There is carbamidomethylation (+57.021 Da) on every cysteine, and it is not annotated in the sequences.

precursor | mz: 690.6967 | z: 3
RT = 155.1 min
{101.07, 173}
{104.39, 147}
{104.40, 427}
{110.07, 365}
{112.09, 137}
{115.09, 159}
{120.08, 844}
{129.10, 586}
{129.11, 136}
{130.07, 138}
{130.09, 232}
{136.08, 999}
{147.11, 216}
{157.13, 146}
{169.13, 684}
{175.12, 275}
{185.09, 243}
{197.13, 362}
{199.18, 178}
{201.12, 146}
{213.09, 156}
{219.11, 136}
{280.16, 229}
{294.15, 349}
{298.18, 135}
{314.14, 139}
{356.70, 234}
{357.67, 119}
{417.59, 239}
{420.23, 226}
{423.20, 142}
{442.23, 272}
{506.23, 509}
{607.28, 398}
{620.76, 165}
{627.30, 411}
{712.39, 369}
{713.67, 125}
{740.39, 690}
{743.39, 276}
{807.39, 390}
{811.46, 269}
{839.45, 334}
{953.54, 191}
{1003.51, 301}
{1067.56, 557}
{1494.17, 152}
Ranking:
- RHEFGIVIDPVTVTPDM[+15.9949]K, confident, 99%
Mods: oxidation on M17; Error: +3.2 ppm; Explained intensity: 71%; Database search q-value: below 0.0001; Taxon: Bordetella bronchiseptica; Neutral mass: 2069.068 Da
Interpreted peaks:
- y1, 147.11
- y2, 294.15
- y4, 506.23
- y5, 607.28
- y7, 807.39
- y9, 1003.51
- b5, 627.30
- b6, 740.39
- b7, 839.45
- b7(2+), 420.23
- b9, 1067.56
- y1-H2O, 129.10
- y1-NH3, 130.09
- y4-CH4SO, 442.23
- y7-CH4SO, 743.39
- a1, 129.11
- a6, 712.39
- a7, 811.46
- int(PV-CO), 169.13
- int(DP-CO), 185.09
- int(PV), 197.13
- int(VT), 201.12
- int(DP), 213.09
- int(PVT-H2O), 280.16
- int(PVT), 298.18
- int(TPD), 314.14
- imm. H, 110.07
- imm. R-NH3, 112.09
- imm. F, 120.08

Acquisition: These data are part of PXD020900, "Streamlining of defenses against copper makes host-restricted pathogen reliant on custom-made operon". Source organism: Bordetella bronchiseptica. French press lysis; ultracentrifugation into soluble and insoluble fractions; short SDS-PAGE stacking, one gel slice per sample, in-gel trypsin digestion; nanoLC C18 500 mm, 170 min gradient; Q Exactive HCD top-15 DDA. Sample conditions: material: cells; medium: Stainer-Scholte medium. Proteolysis was carried out with trypsin. The instrument used was Q Exactive.